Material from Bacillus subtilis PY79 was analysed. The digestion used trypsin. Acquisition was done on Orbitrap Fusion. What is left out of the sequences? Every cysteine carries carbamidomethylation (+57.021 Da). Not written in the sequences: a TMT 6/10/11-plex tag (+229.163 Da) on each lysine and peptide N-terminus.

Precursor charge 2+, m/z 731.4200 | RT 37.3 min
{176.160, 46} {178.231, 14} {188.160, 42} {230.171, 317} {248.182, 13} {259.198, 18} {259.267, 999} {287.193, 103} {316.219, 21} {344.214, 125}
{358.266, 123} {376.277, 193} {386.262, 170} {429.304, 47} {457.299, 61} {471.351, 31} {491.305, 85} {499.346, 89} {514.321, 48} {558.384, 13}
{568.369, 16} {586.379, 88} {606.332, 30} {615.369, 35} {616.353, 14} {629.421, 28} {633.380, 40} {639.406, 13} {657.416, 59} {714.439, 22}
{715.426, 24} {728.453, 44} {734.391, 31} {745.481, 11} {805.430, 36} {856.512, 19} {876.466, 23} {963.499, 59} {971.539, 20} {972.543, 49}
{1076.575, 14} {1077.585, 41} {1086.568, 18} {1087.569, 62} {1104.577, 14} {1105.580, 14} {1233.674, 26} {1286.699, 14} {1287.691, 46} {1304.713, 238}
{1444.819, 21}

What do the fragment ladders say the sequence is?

The 2+ precursor ion, m/z 731.4200, has neutral mass 1460.825 Da.

y series, read from the C-terminus, beginning at water plus a proton (19.018):
y1 376.277: +357.259 = K(+229.16)
y2 491.305: +115.028 = D
y3 606.332: +115.027 = D
y4 734.391: +128.059 = Q
y5 805.430: +71.039 = A
y6 876.466: +71.036 = A
y7 963.499: +87.033 = S
y8 1076.575: +113.076 = L/I
Remainder from the last y ion to MH+: 385.26 = a gap that could be R, or G + V, after taking off the terminal +229.16

b ions in order from the N-terminus, measured from a proton (1.007):
b1 287.193: +286.186 = G with the terminal +229.16
b2 386.262: +99.069 = V
b3 499.346: +113.084 = L/I
b4 586.379: +87.033 = S
b5 657.416: +71.037 = A
b6 728.453: +71.037 = A
b7 856.512: +128.059 = Q
b8 971.539: +115.027 = D
b9 1086.568: +115.029 = D
MH+ less water exceeds the last b ion by 357.25, corresponding to K(+229.16)

So the match is GVISAAQDDK, and its mass works out to 1460.824 Da. Note that the steps do not separate L from I.

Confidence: very high, 99%
Peak annotations:
| m/z | ion |
|---|---|
| 376.28 | y1 |
| 491.31 | y2 |
| 606.33 | y3 |
| 734.39 | y4 |
| 805.43 | y5 |
| 876.47 | y6 |
| 963.50 | y7 |
| 1076.58 | y8 |
| 287.19 | b1 |
| 386.26 | b2 |
| 499.35 | b3 |
| 586.38 | b4 |
| 657.42 | b5 |
| 728.45 | b6 |
| 856.51 | b7 |
| 971.54 | b8 |
| 1086.57 | b9 |
| 568.37 | b4-H2O |
| 639.41 | b5-H2O |
| 259.20 | a1 |
| 358.27 | a2 |
| 471.35 | a3 |
| 558.38 | a4 |
| 629.42 | a5 |
| 230.17 | tag ion |